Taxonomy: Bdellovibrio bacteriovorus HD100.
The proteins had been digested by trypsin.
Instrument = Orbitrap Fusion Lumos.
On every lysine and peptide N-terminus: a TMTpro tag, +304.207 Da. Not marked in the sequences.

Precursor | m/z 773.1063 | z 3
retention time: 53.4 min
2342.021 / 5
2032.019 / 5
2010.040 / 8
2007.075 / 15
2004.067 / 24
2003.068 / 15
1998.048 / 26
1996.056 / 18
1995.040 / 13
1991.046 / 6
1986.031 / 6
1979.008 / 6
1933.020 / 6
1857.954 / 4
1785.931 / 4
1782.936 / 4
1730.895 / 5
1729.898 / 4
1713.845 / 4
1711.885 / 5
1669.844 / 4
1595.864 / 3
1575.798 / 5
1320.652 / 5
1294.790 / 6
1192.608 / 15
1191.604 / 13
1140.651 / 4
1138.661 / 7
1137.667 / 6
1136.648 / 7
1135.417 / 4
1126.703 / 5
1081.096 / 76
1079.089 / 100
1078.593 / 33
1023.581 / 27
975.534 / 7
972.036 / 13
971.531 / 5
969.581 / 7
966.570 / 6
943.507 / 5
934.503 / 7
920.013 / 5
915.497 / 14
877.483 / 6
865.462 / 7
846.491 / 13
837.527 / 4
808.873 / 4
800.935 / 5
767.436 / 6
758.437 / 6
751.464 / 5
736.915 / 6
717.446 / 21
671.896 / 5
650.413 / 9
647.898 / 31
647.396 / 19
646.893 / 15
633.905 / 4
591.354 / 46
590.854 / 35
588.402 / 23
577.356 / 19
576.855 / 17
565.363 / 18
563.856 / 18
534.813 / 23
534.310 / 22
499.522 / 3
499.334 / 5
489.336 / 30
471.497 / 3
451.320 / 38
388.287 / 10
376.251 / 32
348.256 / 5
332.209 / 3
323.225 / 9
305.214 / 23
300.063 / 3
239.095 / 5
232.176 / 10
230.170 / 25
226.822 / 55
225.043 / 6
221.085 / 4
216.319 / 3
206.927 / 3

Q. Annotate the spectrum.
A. y1 +K 451.32, y2 +N 565.36, y3²⁺ +K 499.33, y4 +E 1126.70, y4²⁺ 563.86, y6²⁺ +TD 671.90, y8²⁺ +EE 800.94, y9 +E 1729.90, y9²⁺ 865.46, y11²⁺ +LV 971.53, b1 +A 376.25, b2 +L 489.34, b3 +V 588.40, b4 +E 717.45, b5 +E 846.49, b6 +E 975.53, b8 +TD 1191.60, b9 +E 1320.65, y9-H2O 1711.89, a1 348.26, p-NH3³⁺ 767.44, cleaved tag 305.21, b8 isotope 1192.61, y9 isotope 1730.90

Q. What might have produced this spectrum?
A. ALVEEETDEKNK (99%)

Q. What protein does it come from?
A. DNA 3'-5' helicase (Bd3139, Q6MIL6), residues 43 to 54.

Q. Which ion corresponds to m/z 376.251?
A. The ion b1 accounts for m/z 376.251: the first residue (A), charge 1+.

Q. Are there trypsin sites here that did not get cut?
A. 1 missed: after K10.